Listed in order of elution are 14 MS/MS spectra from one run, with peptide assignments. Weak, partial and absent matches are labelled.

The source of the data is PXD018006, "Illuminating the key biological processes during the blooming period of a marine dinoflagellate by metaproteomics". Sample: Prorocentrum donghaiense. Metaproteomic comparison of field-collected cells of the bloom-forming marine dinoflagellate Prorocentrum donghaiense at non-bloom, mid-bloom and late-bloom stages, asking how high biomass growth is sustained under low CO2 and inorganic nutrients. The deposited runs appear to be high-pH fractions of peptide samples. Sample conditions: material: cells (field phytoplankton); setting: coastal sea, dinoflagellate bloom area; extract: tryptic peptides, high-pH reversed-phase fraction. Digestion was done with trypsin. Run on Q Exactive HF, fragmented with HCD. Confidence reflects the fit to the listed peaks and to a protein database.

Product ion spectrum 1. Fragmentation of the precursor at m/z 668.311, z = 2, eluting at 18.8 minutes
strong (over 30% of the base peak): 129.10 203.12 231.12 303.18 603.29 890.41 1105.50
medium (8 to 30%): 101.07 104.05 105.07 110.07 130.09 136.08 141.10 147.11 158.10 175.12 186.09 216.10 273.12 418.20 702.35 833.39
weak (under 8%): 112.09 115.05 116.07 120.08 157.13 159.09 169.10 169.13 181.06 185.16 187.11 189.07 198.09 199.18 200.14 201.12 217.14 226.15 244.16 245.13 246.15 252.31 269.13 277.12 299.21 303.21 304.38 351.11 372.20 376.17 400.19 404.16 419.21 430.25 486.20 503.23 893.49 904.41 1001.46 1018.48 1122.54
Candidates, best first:
1. MVSQGMVGQN(deam)GAR (near certain, 99%)
Peak identities: Imm-Q (101.07), Imm-M (104.05), Imm-R-17 (112.09), VS-18 internal (169.10), y1 (175.12), QG internal (186.09), VS internal (187.11), GM internal (189.07), SQ-18 internal (198.09), a2 (203.12), SQ internal (216.10), b2 (231.12), y2 (246.15), SQG internal (273.12), y3 (303.18), y4-18 (400.19), SQGM internal (404.16), y4 (418.20), b5-17 (486.20), b5 (503.23), y6 (603.29), y7 (702.35), y8 (833.39), y9 (890.41), y10 (1018.48), y11 (1105.50)

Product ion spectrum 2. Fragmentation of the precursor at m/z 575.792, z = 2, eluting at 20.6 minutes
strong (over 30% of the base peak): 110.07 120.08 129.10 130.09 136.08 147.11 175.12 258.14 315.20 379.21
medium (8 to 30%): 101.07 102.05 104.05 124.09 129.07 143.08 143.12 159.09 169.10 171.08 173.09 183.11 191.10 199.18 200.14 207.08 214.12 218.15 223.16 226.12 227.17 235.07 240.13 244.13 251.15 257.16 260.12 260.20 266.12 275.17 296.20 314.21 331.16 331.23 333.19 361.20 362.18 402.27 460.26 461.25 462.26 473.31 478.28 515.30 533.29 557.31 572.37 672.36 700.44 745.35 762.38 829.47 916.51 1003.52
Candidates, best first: unknown

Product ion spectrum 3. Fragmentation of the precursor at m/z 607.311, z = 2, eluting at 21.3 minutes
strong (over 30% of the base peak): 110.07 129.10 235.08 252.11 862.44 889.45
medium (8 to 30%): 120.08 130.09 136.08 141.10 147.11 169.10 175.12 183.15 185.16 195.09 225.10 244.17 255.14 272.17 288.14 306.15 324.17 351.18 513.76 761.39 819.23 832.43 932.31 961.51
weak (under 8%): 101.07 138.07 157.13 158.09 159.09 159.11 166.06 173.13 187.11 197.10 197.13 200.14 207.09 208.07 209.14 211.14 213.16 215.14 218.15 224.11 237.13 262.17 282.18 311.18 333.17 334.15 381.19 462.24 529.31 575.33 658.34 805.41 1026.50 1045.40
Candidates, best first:
1. NHVGFESAVPR isolated at M+1 (near certain, 99%)
Peak identities: Imm-H (110.07), Imm-F (120.08), y1-17 (158.09), y1 (175.12), VP internal (197.13), HV-28 internal (209.14), a2 (224.11), b2-17 (235.08), HV internal (237.13), b2 (252.11), y2-17 (255.14), y2 (272.17), b3-18 (333.17), b3-17 (334.15), b3 (351.18), y5 (529.31), y6 (658.34), y7 (805.41), y8 (862.44), y9 (961.51)

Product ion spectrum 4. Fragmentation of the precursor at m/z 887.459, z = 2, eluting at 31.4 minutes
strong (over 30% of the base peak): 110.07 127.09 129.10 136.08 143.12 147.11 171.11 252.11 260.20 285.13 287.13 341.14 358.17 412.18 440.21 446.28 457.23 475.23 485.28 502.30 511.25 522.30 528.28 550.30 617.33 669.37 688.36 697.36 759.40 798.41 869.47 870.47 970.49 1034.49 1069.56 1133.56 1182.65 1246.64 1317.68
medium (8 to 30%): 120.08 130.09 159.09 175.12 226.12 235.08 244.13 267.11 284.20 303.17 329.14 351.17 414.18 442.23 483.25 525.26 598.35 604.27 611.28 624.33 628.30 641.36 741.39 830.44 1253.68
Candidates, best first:
1. AVDK(carb)AIVM(ox)GAAADGNALK (very likely, 85%)
Peak identities: y1-18 (129.10), y1-17 (130.09), a2 (143.12), y1 (147.11), b2 (171.11), y2 (260.20), AIV internal (284.20), DK(carb) internal (287.13), AAAD internal (329.14), DK(carb)A internal (358.17), b4-17 (440.21), y5-17 (485.28), y5 (502.30), b5-17 (511.25), b5 (528.28), y6 (617.33), b6-17 (624.33), b13-17^2+ (628.30), b6 (641.36), y7 (688.36), y8-18 (741.39), y8 (759.40), y9 (830.44), y11-64 (970.49), y11 (1034.49), y12-64 (1069.56), y12 (1133.56), y13-64 (1182.65), y13 (1246.64), y14-64 (1253.68), y14 (1317.68)

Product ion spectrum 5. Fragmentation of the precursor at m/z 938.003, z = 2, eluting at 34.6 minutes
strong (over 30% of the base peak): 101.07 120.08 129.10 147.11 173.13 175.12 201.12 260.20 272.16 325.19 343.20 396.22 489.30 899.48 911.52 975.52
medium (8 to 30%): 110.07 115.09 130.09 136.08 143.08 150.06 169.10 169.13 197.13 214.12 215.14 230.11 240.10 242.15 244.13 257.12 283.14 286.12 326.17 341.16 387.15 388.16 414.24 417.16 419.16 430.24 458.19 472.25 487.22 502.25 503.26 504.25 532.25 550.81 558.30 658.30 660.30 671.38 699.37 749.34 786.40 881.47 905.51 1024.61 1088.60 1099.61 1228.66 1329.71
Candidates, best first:
1. SIAAAEDKIPM(ox)LETQLK isolated at M+1 (very likely, 95%)
Peak identities: Imm-Q (101.07), AA-28 internal (115.09), y1-18 (129.10), y1-17 (130.09), AA internal (143.08), y1 (147.11), a2 (173.13), b2 (201.12), AAA internal (214.12), TQ internal (230.11), QL internal (242.15), DK internal (244.13), y2 (260.20), b3 (272.16), b4-18 (325.19), b4 (343.20), AAED internal (387.15), b5-18 (396.22), b5 (414.24), PM(ox)LE internal (487.22), y4 (489.30), b7 (658.30), b8 (786.40), b9-18 (881.47), b9 (899.48), precursor-64^2+ (905.51), y8-64 (911.52), y8 (975.52), y9-64 (1024.61), y9 (1088.60)

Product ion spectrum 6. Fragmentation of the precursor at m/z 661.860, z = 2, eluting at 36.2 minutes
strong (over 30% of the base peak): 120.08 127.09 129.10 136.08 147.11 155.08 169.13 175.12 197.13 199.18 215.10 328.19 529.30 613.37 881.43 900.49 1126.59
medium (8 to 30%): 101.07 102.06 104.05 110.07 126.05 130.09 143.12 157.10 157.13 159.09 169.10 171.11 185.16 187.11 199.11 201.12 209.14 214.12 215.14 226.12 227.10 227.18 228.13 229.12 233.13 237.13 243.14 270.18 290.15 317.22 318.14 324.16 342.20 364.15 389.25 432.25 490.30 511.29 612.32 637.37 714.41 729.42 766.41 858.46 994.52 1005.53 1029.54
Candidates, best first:
1. VDLIDEFTNKK isolated at M+1 (very likely, 90%)
Peak identities: Imm-E (102.06), Imm-F (120.08), y1-18 (129.10), y1-17 (130.09), y1 (147.11), a2 (187.11), b2 (215.10), b3 (328.19), DLI internal (342.20), y3 (389.25), y4 (490.30), y5 (637.37), y6 (766.41), y7 (881.43), y8 (994.52)

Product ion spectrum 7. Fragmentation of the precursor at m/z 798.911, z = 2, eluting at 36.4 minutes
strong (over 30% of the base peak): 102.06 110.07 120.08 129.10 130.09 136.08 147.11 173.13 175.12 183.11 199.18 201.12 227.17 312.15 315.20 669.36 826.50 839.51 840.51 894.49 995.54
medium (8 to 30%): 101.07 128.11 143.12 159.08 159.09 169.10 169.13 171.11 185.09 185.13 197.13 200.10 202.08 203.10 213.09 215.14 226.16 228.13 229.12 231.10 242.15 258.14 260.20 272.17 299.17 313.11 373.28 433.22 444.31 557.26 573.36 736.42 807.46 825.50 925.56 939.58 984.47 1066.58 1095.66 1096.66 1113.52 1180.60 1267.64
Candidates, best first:
1. KAESNAKQNYAMLK isolated at M+1 (very likely, 85%)
Peak identities: Imm-Q (101.07), Imm-E (102.06), y1-18 (129.10), y1-17 (130.09), Imm-Y (136.08), y1 (147.11), b2-17 (183.11), y2 (260.20), b3-17 (312.15), y8 (995.54), y9 (1066.58), y10 (1180.60), y11 (1267.64)

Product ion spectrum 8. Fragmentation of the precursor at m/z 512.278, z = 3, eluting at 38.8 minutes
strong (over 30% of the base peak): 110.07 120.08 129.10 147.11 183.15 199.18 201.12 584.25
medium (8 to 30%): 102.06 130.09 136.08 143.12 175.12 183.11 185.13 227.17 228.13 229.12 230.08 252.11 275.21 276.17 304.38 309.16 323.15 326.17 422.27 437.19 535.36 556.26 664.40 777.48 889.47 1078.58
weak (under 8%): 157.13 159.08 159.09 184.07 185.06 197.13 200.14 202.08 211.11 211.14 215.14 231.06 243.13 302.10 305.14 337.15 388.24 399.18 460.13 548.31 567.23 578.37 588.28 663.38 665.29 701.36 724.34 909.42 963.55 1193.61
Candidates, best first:
1. ILNDDDALELFKK isolated at M+1 (near certain, 99%)
Peak identities: Imm-E (102.06), Imm-F (120.08), y1-18 (129.10), y1-17 (130.09), y1 (147.11), a2 (199.18), b2 (227.17), y2 (275.21), DDA internal (302.10), y3 (422.27), NDDD internal (460.13), y4 (535.36), y5 (664.40), y6 (777.48), y8 (963.55), y9 (1078.58), y10 (1193.61)

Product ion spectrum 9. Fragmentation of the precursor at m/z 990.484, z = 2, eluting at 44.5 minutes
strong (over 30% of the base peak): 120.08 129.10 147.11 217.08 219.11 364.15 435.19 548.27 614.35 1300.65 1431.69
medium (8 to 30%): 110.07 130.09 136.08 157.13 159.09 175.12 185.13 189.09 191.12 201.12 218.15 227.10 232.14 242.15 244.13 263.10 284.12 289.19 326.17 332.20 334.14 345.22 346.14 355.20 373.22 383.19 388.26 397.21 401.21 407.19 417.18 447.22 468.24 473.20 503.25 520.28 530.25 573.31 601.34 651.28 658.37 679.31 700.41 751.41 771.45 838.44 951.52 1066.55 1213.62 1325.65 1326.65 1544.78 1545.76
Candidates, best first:
1. TDFALMSFDISHPEVAAK isolated at M+1 (near certain, 99%)
Peak identities: Imm-H (110.07), Imm-F (120.08), y1-18 (129.10), y1-17 (130.09), y1 (147.11), AL-28 internal (157.13), AL internal (185.13), a2 (189.09), FA-28 internal (191.12), y2-17 (201.12), b2 (217.08), y2 (218.15), FA internal (219.11), PE internal (227.10), VAA internal (242.15), DF internal (263.10), y3 (289.19), PEV internal (326.17), FAL internal (332.20), DFA internal (334.14), b3-18 (346.14), b3 (364.15), y4 (388.26), PEVA internal (397.21), a4 (407.19), b4-18 (417.18), b4 (435.19), DFAL internal (447.22), PEVAA internal (468.24), a5 (520.28), b5 (548.27), y6 (614.35), b6 (679.31), y7 (751.41), y8 (838.44), y9 (951.52), y10 (1066.55), y11 (1213.62), y12 (1300.65), y13 (1431.69), y14 (1544.78)

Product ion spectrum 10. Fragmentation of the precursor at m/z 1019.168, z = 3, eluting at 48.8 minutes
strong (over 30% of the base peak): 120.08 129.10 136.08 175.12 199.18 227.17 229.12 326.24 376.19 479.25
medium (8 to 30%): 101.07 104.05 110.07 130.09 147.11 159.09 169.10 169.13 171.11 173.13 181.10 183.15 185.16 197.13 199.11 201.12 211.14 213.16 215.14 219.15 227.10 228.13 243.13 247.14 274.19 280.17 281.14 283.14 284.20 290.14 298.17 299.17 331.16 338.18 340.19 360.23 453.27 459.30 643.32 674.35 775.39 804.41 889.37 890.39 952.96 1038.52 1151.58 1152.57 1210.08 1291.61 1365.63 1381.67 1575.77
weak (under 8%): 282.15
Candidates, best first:
1. LIVFYDDNGITIDGHTELSFTEDVGKR isolated at M+1 (long shot, 15%)
2. LIVFYDDN(deam)GITIDGHTELSFTEDVGKR (long shot, 15%)
Either deamidation, or the instrument picked a heavier isotope.
Peak identities, assuming the first: Imm-H (110.07), Imm-F (120.08), Imm-Y (136.08), GI internal (171.11), LS-28 internal (173.13), y1 (175.12), IV-28 internal (185.16), IT-18 internal (197.13), a2 (199.18), LS internal (201.12), IV internal (213.16), IT internal (215.14), VF-28 internal (219.15), b2 (227.17), ID internal (229.12), EL internal (243.13), VF internal (247.14), b3 (326.24), y3 (360.23), y4 (459.30), y7 (804.41), y17^2+ (952.96), y9 (1038.52), y10 (1151.58), y21^2+ (1152.57), y22^2+ (1210.08), y23^2+ (1291.61), y12 (1381.67), y14 (1575.77)

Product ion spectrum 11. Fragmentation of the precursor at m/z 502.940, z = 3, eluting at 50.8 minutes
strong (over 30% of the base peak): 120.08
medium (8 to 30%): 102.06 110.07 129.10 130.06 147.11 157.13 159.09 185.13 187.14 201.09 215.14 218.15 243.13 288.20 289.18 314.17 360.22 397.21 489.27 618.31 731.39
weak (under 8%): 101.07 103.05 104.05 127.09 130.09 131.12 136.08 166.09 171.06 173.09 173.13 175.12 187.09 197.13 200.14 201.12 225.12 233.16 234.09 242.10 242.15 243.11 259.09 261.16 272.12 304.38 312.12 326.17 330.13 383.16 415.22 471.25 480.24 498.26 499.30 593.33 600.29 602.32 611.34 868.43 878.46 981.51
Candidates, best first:
1. IAELTTFLEE(me)GAAK (toss-up, 50%)
Peak identities: Imm-E (102.06), Imm-F (120.08), y1-18 (129.10), y1-17 (130.09), y1 (147.11), a2 (157.13), AE-28 internal (173.09), b2 (185.13), LT-28 internal (187.14), LT-18 internal (197.13), y2-18 (200.14), AE internal (201.09), y2-17 (201.12), LT internal (215.14), y2 (218.15), EL-18 internal (225.12), FL-28 internal (233.16), EL internal (243.13), FL internal (261.16), E(me)GA internal (272.12), y3 (289.18), EE(me)G-18 internal (312.12), b3 (314.17), EE(me)G internal (330.13), y5-18 (471.25), y5 (489.27), y6-18 (600.29), b6-18 (611.34), y6 (618.31), y7 (731.39), y8 (878.46)

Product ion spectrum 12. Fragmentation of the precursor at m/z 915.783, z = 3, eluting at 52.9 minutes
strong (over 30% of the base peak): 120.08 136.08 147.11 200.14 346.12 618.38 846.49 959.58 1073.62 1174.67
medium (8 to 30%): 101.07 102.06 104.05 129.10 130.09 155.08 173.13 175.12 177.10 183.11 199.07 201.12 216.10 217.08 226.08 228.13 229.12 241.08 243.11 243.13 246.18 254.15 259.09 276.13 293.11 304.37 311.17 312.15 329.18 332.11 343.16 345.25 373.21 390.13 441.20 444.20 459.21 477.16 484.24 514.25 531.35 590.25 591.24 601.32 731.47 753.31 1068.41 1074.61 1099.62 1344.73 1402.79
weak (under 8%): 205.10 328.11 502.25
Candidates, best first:
1. LSEEMYEEGFQNITNIDISSVVVK isolated at M+1 (likely, 80%)
2. LSEEMYEEGFQN(deam)ITNIDISSVVVK (long shot, 15%)
Either deamidation, or the instrument picked a heavier isotope.
Peak identities, assuming the first: Imm-Q (101.07), Imm-E (102.06), Imm-M (104.05), Imm-F (120.08), y1-18 (129.10), y1-17 (130.09), Imm-Y (136.08), y1 (147.11), y3^2+ (173.13), GF-28 internal (177.10), b2-18 (183.11), SE-18 internal (199.07), NI-28 internal (200.14), b2 (201.12), GF internal (205.10), TN internal (216.10), SE internal (217.08), NI internal (228.13), ID internal (229.12), EE-18 internal (241.08), QN internal (243.11), y2 (246.18), EE internal (259.09), FQ internal (276.13), YE internal (293.11), NIT-18 internal (311.17), b3-18 (312.15), SEE-18 internal (328.11), NIT internal (329.18), NID internal (343.16), y3 (345.25), SEE internal (346.12), SSVV internal (373.21), EEM internal (390.13), b4-18 (441.20), b4 (459.21), SEEM internal (477.16), y5 (531.35), b5 (590.25), y6 (618.38), y7 (731.47), b6 (753.31), y8 (846.49), y9 (959.58), b9 (1068.41), y10 (1073.62), y11 (1174.67)

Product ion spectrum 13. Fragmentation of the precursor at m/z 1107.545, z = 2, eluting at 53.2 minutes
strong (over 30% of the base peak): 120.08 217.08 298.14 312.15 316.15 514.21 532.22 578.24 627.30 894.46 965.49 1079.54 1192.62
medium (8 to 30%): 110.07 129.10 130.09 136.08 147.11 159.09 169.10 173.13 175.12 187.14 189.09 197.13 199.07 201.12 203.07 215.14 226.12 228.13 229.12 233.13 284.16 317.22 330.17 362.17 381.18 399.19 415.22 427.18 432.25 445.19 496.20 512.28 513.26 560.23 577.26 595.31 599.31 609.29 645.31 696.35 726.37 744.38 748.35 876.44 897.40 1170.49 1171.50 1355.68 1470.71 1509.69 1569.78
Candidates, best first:
1. N(deam)TIDSLVDYINAPTTYDGLK (near certain, 99%)
Peak identities: y1-18 (129.10), y1-17 (130.09), Imm-Y (136.08), y1 (147.11), AP internal (169.10), SL-28 internal (173.13), TI-28 internal (187.14), a2 (189.09), TI-18 internal (197.13), b2-18 (199.07), SL internal (201.12), DS internal (203.07), TI internal (215.14), b2 (217.08), IN internal (228.13), ID internal (229.12), IDS-18 internal (298.14), b3-18 (312.15), IDS internal (316.15), y3 (317.22), b3 (330.17), y4-17 (415.22), b4-18 (427.18), y4 (432.25), b4 (445.19), b5-18 (514.21), b5 (532.22), PTTYD internal (578.24), y5 (595.31), b6-18 (627.30), b6 (645.31), y6 (696.35), b7-18 (726.37), b7 (744.38), y8-18 (876.44), y8 (894.46), y9 (965.49), y10 (1079.54), y11 (1192.62), y12 (1355.68), y13 (1470.71), y14 (1569.78)

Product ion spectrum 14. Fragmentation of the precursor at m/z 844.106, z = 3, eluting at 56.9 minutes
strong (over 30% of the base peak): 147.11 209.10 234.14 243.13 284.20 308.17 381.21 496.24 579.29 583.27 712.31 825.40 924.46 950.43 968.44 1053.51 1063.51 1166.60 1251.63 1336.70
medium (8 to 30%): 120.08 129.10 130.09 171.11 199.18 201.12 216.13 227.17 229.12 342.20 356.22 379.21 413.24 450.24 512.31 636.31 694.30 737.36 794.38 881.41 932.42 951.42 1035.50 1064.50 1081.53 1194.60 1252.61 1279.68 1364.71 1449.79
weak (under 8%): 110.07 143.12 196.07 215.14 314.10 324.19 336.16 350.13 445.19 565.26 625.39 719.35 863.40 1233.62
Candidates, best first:
1. AHVAAEGTGSSIIGLLEVIESDFSK (likely, 75%)
Peak identities: Imm-H (110.07), Imm-F (120.08), y1-18 (129.10), y1-17 (130.09), VA-28 internal (143.12), y1 (147.11), VA internal (171.11), II-28 internal (199.18), SI internal (201.12), b2 (209.10), LE-28 internal (215.14), y2-18 (216.13), II internal (227.17), EV internal (229.12), y2 (234.14), LE internal (243.13), IIG internal (284.20), b3 (308.17), LEV-18 internal (324.19), LEV internal (342.20), SDF internal (350.13), LLE internal (356.22), b4 (379.21), y3 (381.21), GLLE internal (413.24), IESD internal (445.19), b5 (450.24), y4 (496.24), y5-18 (565.26), b6 (579.29), y5 (583.27), b7 (636.31), y6-18 (694.30), y6 (712.31), b8-18 (719.35), b8 (737.36), b9 (794.38), y7 (825.40), b10-18 (863.40), b10 (881.41), y8 (924.46), b11-18 (950.43), b11 (968.44), y9-18 (1035.50), y9 (1053.51), b12-18 (1063.51), b12 (1081.53), y10 (1166.60), b13 (1194.60), b14-18 (1233.62), b14 (1251.63), y11 (1279.68), y12 (1336.70), b15 (1364.71), y13 (1449.79)